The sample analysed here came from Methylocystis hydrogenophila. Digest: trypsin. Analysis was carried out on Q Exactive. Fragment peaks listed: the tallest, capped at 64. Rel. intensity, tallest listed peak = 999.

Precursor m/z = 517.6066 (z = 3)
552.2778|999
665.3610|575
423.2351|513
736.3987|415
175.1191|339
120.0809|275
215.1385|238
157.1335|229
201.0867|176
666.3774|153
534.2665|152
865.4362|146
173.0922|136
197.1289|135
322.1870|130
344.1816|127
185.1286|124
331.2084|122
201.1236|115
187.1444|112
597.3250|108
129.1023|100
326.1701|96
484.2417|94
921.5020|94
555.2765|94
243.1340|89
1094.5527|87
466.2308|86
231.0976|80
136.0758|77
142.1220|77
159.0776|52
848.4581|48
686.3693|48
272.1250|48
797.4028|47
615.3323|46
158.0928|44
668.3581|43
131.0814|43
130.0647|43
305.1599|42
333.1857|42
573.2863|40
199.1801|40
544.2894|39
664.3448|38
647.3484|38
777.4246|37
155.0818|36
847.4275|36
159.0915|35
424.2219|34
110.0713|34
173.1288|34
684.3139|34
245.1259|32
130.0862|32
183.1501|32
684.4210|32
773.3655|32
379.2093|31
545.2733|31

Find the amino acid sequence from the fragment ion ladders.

The precursor m/z of 517.6066 at charge 3+ translates to a neutral mass of 1549.798 Da.

We read the y series from the C-terminus, starting from water plus a proton (19.018):
y1 175.1191: +156.1013 = R
y2 322.1870: +147.0679 = F
y3 423.2351: +101.0481 = T
y4 552.2778: +129.0427 = E
y5 665.3610: +113.0832 = L/I
y6 736.3987: +71.0377 = A
y7 865.4362: +129.0375 = E
y ion 1094.5527: +229.1165 = possibly Q + T
Between the last y ion and the whole peptide (MH+): 456.25 = unidentified residues

b series (read from the N-terminus; start 1.007, a proton):
b2 215.1385: +214.1312 = possibly L/I + T
b3 344.1816: +129.0431 = E
b ion 615.3323: +271.1507 = unidentified residues
b ion 686.3693: +71.0370 = A

b 344.1816 plus y 1094.5527 differs from the neutral mass plus two protons by 113.08 = L/I
b 615.3323 plus y 1094.5527 differs from the neutral mass plus two protons by 158.07 = possibly A + S, or G + T

Putting the steps together: [214.1312]EL[158.07]AEALETFR. This is not a full sequence. Mass does not tell L from I, so L stands for either.

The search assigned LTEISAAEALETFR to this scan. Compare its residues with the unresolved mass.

LT weighs 214.132, for the gap of 214.1312.
SA weighs 158.069, for the gap of 158.07.
Whole peptide: calculated 1549.799 Da, measured 1549.798.

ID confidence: high, 99%
What each peak is:
  120.0809 imm F
  131.0814 int(SA-CO)
  157.1335 int(AL-CO)
  158.0928 y1-NH3
  159.0776 int(SA)
  173.0922 int(AE-CO)
  173.1288 int(IS-CO)
  175.1191 y1
  185.1286 int(AL)
  187.1444 a2
  197.1289 b2-H2O
  201.0867 int(AE)
  201.1236 int(IS)
  215.1385 b2
  231.0976 int(TE)
  243.1340 int(EI)
  272.1250 int(AAE)
  305.1599 y2-NH3
  322.1870 y2
  326.1701 b3-H2O
  333.1857 y5++
  344.1816 b3
  423.2351 y3
  424.2219 y7-H2O++
  534.2665 y4-H2O
  552.2778 y4
  597.3250 b6-H2O
  615.3323 b6
  647.3484 y5-H2O
  665.3610 y5
  668.3581 b7-H2O
  686.3693 b7
  736.3987 y6
  797.4028 b8-H2O
  847.4275 y7-H2O
  865.4362 y7
  1094.5527 y10